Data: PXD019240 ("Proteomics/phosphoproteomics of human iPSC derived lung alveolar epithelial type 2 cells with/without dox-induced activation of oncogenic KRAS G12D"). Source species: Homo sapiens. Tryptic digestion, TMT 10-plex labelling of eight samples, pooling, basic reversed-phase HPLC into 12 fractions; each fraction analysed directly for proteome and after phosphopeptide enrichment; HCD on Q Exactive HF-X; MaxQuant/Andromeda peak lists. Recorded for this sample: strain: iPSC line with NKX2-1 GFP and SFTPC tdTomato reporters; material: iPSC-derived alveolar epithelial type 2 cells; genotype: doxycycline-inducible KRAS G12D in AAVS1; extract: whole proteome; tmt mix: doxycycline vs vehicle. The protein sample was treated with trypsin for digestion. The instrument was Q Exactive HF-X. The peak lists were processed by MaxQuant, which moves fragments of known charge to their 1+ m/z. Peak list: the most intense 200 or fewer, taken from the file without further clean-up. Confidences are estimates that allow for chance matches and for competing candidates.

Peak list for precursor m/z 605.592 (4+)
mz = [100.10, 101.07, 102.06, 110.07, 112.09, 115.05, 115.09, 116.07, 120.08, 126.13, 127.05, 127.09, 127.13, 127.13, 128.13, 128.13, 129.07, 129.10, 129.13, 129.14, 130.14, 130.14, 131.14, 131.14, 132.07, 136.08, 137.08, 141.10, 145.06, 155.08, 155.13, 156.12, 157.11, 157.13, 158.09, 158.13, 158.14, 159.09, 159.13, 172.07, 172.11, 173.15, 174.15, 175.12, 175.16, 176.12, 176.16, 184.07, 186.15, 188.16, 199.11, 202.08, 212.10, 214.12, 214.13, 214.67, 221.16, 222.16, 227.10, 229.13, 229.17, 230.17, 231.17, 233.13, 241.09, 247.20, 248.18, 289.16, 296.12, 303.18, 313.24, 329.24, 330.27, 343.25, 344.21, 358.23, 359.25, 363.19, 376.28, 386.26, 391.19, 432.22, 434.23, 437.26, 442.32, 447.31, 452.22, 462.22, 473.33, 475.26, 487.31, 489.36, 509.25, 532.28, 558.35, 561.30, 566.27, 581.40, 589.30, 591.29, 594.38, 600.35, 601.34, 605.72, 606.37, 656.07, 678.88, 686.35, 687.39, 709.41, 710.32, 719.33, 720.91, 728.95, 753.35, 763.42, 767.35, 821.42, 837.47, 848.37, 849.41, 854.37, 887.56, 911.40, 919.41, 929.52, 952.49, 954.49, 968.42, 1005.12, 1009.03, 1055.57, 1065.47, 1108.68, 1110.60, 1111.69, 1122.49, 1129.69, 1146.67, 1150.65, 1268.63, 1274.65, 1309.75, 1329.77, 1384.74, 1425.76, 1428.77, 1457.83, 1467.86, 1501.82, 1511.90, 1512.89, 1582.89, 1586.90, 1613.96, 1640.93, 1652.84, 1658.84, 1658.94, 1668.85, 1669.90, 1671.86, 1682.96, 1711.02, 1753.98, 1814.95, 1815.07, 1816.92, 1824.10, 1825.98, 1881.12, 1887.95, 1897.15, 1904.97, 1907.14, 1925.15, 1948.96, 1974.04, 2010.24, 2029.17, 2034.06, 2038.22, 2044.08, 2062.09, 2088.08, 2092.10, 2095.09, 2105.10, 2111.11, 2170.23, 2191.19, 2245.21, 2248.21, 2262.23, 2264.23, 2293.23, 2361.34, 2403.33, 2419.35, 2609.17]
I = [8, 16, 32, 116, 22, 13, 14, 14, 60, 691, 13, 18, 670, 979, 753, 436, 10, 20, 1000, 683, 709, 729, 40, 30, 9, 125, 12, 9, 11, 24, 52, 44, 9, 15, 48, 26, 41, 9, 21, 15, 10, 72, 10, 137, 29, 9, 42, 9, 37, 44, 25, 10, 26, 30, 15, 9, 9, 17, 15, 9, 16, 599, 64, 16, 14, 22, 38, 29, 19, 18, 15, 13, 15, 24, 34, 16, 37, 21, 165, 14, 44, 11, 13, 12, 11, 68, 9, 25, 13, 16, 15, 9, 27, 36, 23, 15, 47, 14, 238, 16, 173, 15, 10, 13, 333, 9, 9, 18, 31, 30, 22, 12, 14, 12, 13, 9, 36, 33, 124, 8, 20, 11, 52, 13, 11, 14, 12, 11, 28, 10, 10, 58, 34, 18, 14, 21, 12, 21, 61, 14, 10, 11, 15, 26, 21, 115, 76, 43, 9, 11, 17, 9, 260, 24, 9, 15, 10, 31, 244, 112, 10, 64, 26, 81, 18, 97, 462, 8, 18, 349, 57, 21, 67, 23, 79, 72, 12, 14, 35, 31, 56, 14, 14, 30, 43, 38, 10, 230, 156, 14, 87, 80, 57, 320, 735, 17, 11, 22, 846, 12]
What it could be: no reliable match